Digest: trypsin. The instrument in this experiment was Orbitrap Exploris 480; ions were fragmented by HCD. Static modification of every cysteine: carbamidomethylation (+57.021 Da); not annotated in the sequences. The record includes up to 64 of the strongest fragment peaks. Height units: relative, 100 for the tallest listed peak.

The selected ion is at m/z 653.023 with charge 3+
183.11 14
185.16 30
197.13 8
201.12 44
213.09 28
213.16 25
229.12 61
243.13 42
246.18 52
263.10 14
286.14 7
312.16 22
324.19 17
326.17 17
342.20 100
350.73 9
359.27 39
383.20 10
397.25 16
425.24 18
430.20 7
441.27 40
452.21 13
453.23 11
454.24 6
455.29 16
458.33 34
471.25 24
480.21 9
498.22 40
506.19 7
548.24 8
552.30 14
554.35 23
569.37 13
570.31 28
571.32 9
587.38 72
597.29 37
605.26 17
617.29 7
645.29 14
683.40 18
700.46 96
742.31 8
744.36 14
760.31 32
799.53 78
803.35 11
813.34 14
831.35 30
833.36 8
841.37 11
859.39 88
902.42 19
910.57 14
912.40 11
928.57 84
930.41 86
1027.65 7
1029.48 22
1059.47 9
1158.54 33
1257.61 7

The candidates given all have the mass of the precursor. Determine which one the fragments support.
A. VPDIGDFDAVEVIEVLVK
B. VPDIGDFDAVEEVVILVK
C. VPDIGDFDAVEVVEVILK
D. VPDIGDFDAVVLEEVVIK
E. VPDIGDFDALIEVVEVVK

A, sequence VPDIGDFDAVEVIEVLVK.

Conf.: 0.99
Annotated peaks: [(342.20, "int EVI"), (700.46, "y6"), (859.39, "b8"), (930.41, "b9"), (928.57, "y8"), (799.53, "y7"), (587.38, "y5"), (229.12, "int DI"), (246.18, "y2"), (201.12, "int DI-CO"), (243.13, "int IE"), (498.22, "int PDIGD"), (441.27, "int VEVI"), (359.27, "y3"), (597.29, "b6"), (458.33, "y4"), (1158.54, "b11"), (185.16, "int VI-CO"), (213.09, "int PD"), (213.16, "int VI"), (471.25, "int EVIE"), (312.16, "b3"), (1029.48, "b10"), (902.42, "a9"), (425.24, "b4"), (326.17, "int PDI"), (324.19, "int EVI-H2O"), (455.29, "int IEVL"), (397.25, "a4"), (263.10, "int DF"), (744.36, "b7"), (910.57, "y8-H2O"), (645.29, "int PDIGDF"), (569.37, "y5-H2O"), (841.37, "b8-H2O"), (912.40, "b9-H2O"), (383.20, "int PDIG"), (350.73, "y6^2"), (197.13, "b2"), (1027.65, "y9"), (286.14, "int DIG"), (1257.61, "b12")]